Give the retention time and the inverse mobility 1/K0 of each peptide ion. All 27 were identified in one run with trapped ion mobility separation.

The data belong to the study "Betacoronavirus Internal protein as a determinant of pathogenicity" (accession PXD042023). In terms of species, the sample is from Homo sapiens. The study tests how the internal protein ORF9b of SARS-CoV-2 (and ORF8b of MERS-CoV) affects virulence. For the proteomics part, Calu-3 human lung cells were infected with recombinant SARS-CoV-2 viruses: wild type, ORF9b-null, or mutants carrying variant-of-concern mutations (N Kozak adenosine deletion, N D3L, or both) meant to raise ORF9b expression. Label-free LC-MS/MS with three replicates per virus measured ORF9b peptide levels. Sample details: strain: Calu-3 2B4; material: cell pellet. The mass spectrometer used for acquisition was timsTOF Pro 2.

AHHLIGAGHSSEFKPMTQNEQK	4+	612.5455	14.9	0.884
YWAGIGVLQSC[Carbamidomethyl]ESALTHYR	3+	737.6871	44.6	0.970
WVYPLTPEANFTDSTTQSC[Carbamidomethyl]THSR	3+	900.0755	40.5	1.117
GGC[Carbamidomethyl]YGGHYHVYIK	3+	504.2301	16.6	0.763
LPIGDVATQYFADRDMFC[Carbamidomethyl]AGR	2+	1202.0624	46.2	1.354
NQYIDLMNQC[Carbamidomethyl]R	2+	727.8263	32.9	0.989
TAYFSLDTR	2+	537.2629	31.9	0.876
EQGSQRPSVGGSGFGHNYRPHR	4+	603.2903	13.2	0.880
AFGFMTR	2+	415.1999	30.3	0.774
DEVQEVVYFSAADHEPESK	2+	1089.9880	37.1	1.268
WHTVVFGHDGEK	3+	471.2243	20.0	0.802
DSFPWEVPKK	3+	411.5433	32.6	0.742
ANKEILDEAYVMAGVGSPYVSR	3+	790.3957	42.7	1.064
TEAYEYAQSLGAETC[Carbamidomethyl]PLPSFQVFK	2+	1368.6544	49.3	1.355
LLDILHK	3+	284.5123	28.5	0.659
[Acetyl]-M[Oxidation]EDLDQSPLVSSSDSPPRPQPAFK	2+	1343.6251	39.4	1.410
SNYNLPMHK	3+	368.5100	17.1	0.687
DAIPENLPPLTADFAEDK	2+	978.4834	46.9	1.149
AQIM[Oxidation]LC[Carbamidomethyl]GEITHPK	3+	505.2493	25.2	0.779
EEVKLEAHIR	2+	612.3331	17.0	0.943
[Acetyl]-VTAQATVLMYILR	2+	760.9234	52.2	1.054
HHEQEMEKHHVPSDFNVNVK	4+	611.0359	17.5	0.865
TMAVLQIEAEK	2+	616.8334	34.3	0.932
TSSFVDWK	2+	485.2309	29.6	0.795
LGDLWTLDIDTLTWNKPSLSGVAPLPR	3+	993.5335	53.8	1.029
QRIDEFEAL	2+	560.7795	35.8	0.870
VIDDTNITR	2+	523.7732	19.0	0.839